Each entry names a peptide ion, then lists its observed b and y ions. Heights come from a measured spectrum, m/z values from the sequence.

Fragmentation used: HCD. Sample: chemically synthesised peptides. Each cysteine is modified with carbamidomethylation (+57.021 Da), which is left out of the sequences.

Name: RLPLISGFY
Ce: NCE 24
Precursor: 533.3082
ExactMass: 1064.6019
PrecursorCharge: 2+
peak_list:
  182.08: 63  # y1
  270.19: 8  # b2
  297.21: 4  # b5^2+
  329.15: 23  # y2
  369.24: 4  # b7^2+
  386.17: 7  # y3
  442.77: 16  # b8^2+
  473.20: 16  # y4
  480.33: 10  # b4
  586.29: 4  # y5
  593.41: 49  # b5
  680.45: 25  # b6
  737.47: 100  # b7
  796.42: 7  # y7
  884.54: 99  # b8

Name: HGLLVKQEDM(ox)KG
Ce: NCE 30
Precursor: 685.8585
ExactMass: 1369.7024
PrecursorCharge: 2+
peak_list:
  195.09: 79  # b2
  204.13: 29  # y2
  308.17: 57  # b3
  351.17: 100  # y3
  421.26: 57  # b4
  510.78: 14  # b9^2+
  520.32: 71  # b5
  617.33: 43  # y11^2+
  648.34: 86  # b11^2+
  723.30: 29  # y6
  851.39: 36  # y7
  950.46: 50  # y8
  1020.55: 71  # b9
  1063.55: 21  # y9
  1167.58: 21  # b10
  1176.63: 29  # y10
  1233.65: 29  # y11

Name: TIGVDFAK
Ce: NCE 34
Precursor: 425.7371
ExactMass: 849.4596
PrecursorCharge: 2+
peak_list:
  147.11: 21  # y1
  215.14: 19  # b2
  218.15: 39  # y2
  272.16: 4  # b3
  365.22: 36  # y3
  375.21: 1  # y7^2+
  480.25: 23  # y4
  579.31: 5  # y5
  636.34: 100  # y6
  749.42: 4  # y7

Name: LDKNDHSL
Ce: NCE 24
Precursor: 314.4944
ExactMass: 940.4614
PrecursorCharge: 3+
peak_list:
  110.07: 3  # imm H
  132.10: 4  # y1
  219.13: 13  # y2
  356.19: 5  # y3
  357.18: 18  # y6^2+
  362.17: 8  # b6^2+
  405.69: 34  # b7^2+
  414.70: 100  # y7^2+
  471.22: 4  # y4
  585.26: 19  # y5

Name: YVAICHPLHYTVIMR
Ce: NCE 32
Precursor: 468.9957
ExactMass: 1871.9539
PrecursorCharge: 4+
peak_list:
  175.12: 24  # y1
  210.13: 1  # y3^2+
  263.14: 39  # b2
  306.16: 18  # y2
  307.17: 2  # y7^3+
  334.18: 7  # b3
  377.21: 2  # y9^3+
  391.72: 4  # y6^2+
  419.24: 50  # y3
  422.90: 4  # y10^3+
  460.24: 55  # y7^2+
  476.24: 27  # y11^3+
  513.94: 20  # y12^3+
  516.79: 10  # y8^2+
  518.31: 63  # y4
  537.61: 49  # y13^3+
  546.28: 8  # b9^2+
  565.31: 80  # y9^2+
  570.64: 8  # y14^3+
  619.36: 100  # y5
  633.84: 39  # y10^2+
  678.33: 2  # b11^2+
  713.86: 88  # y11^2+
  744.35: 1  # b6
  770.40: 26  # y12^2+
  782.42: 67  # y6
  805.92: 24  # y13^2+
  919.48: 27  # y7
  954.49: 2  # b8
  1032.57: 11  # y8
  1129.62: 68  # y9
  1266.68: 2  # y10

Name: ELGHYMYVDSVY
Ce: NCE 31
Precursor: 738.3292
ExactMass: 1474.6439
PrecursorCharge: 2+
peak_list:
  182.08: 63  # y1
  243.13: 8  # b2
  281.15: 31  # y2
  300.16: 14  # b3
  437.21: 19  # b4
  447.69: 12  # b7^2+
  554.74: 14  # b9^2+
  582.28: 15  # y5
  598.26: 6  # b10^2+
  600.28: 36  # b5
  731.32: 50  # b6
  876.38: 53  # y7
  894.38: 100  # b7
  993.45: 47  # b8
  1108.48: 27  # b9
  1195.51: 42  # b10

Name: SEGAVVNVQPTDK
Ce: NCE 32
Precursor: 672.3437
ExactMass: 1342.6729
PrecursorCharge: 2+
peak_list:
  147.11: 3  # y1
  217.08: 29  # b2
  262.14: 7  # y2
  274.10: 55  # b3
  345.14: 43  # b4
  363.19: 5  # y3
  444.21: 17  # b5
  460.24: 100  # y4
  543.28: 3  # b6
  588.30: 12  # y5
  657.32: 3  # b7
  687.37: 13  # y6
  756.39: 3  # b8
  801.41: 47  # y7
  900.48: 73  # y8
  999.55: 32  # y9
  1070.58: 5  # y10
  1127.61: 25  # y11

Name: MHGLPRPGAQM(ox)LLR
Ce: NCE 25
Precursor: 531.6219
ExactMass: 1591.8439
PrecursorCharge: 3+
peak_list:
  175.12: 2  # y1
  269.11: 45  # b2
  326.13: 6  # b3
  346.69: 1  # b6^2+
  439.21: 4  # b4
  577.83: 21  # y10^2+
  634.37: 6  # y11^2+
  662.88: 100  # y12^2+
  731.41: 13  # y13^2+

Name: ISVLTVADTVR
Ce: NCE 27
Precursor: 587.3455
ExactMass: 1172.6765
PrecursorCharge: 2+
peak_list:
  175.12: 3  # y1
  201.12: 25  # b2
  274.19: 1  # y2
  300.19: 25  # b3
  375.24: 6  # y3
  381.21: 1  # y7^2+
  413.28: 9  # b4
  437.75: 3  # y8^2+
  487.29: 2  # y9^2+
  490.26: 12  # y4
  514.32: 3  # b5
  561.30: 43  # y5
  613.39: 2  # b6
  660.37: 42  # y6
  761.42: 100  # y7
  874.50: 59  # y8
  973.57: 20  # y9
  1060.60: 17  # y10

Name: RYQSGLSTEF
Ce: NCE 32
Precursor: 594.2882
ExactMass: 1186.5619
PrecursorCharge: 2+
peak_list:
  166.09: 81  # y1
  295.13: 9  # y2
  296.65: 6  # b5^2+
  320.17: 3  # b2
  353.19: 7  # b6^2+
  396.18: 4  # y3
  396.70: 6  # b7^2+
  448.23: 15  # b3
  483.21: 2  # y4
  511.75: 1  # b9^2+
  535.26: 8  # b4
  592.28: 69  # b5
  705.37: 100  # b6
  792.40: 53  # b7
  893.45: 56  # b8
  1022.49: 77  # b9

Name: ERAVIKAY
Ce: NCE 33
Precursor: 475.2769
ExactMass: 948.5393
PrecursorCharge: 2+
peak_list:
  182.08: 62  # y1
  253.12: 43  # y2
  286.15: 5  # b2
  349.22: 3  # b6^2+
  357.19: 4  # b3
  381.21: 12  # y3
  384.74: 93  # b7^2+
  410.76: 7  # y7^2+
  456.26: 37  # b4
  494.30: 2  # y4
  569.34: 100  # b5
  664.40: 2  # y6
  697.44: 90  # b6
  768.47: 12  # b7

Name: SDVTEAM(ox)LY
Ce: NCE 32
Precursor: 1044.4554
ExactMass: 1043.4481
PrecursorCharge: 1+
peak_list:
  203.07: 29  # b2
  295.17: 43  # y2
  302.13: 100  # b3
  403.18: 40  # b4
  442.20: 37  # y3
  532.22: 30  # b5
  603.26: 91  # b6
  750.30: 54  # b7